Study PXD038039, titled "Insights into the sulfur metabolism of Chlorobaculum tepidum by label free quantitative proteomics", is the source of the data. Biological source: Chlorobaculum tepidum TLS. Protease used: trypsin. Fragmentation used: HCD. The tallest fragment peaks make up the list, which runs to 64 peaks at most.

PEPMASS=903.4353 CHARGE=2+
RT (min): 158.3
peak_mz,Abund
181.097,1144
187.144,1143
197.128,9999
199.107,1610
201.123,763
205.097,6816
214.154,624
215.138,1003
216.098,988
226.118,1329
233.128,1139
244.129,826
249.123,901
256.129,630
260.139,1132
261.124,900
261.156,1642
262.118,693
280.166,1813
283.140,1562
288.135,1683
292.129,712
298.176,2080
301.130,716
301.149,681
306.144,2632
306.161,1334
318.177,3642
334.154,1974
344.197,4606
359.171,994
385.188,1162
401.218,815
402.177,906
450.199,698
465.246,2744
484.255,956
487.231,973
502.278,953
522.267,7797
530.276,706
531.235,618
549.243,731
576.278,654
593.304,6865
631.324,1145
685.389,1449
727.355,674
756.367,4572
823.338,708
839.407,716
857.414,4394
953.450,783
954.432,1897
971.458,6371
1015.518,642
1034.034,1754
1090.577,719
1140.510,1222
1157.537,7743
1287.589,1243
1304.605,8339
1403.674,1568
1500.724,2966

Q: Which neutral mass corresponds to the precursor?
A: The m/z less the proton mass (1.00728), all multiplied by 2, is 1804.856 Da.

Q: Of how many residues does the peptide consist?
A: 16 amino acid residues.

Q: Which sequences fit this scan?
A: {"GFTPVFWNTYAGFGNK": 0.99}

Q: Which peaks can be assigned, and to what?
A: internal-PV = 197.128, y11 = 1304.605, y5 = 522.267, y10 = 1157.537, y6 = 593.304, b2 = 205.097, y9 = 971.458, internal-PVF = 344.197, y7 = 756.367, y8 = 857.414, y3 = 318.177, y13 = 1500.724, y4 = 465.246, b3 = 306.144, internal-TPV = 298.176, internal-FW = 334.154, y9-NH3 = 954.432, internal-TPV-H2O = 280.166, b3-H2O = 288.135, y2 = 261.156, internal-TP = 199.107, y12 = 1403.674, internal-FW-CO = 306.161, y11-NH3 = 1287.589, y10-NH3 = 1140.510, b4-H2O = 385.188, b6-H2O = 631.324, internal-TP-H2O = 181.097, internal-NT = 216.098, b5-H2O = 484.255, internal-WNT = 402.177, internal-FT = 249.123, y2-NH3 = 244.129, y9-H2O = 953.450, internal-FWNT = 549.243, internal-WN = 301.130, y8-H2O = 839.407, internal-YAG = 292.129, internal-PVFW = 530.276, internal-NTYA = 450.199, internal-GFG = 262.118, y3-NH3 = 301.149, y6-NH3 = 576.278